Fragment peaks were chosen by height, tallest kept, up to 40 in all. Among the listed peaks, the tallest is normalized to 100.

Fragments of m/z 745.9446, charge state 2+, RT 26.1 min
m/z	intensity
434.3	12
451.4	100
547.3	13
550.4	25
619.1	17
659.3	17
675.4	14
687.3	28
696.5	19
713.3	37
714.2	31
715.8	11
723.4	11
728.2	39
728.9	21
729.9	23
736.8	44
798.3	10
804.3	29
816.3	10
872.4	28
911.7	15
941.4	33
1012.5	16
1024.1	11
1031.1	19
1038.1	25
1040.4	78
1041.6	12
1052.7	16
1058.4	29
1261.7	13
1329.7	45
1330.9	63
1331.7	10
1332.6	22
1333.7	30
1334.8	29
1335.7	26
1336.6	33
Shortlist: {"[+304.2071]-ELQEHVK[+304.2071]": "65%", "[+304.2071]-EIQEHVK[+304.2071]": "30%"}
Mass alone cannot separate the I and L versions.
Labelled peaks (first sequence):
y1 451.4
y2 550.4
y3 687.3
y4 816.3
b1 434.3
b2 547.3
b3 675.4
b4 804.3
b5 941.4
b6 1040.4
y4-H2O 798.3
a6 1012.5
precursor-H2O++ 736.8

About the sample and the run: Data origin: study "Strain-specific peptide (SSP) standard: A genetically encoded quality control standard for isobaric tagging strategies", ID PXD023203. The sample derives from Mus musculus. Conditions of this sample: material: liver; mixed channels: liver from 8 mouse strains (129S1/SvImJ, A/J, C57BL/6J, CAST/EiJ, NOD/ShiLtJ, NZO/HlLtJ, PWK/PhJ, WSB/EiJ). For digestion, trypsin was used. The instrument in this experiment was Orbitrap Eclipse; ions were fragmented by CID. Fragment tolerance: 0.5 m/z.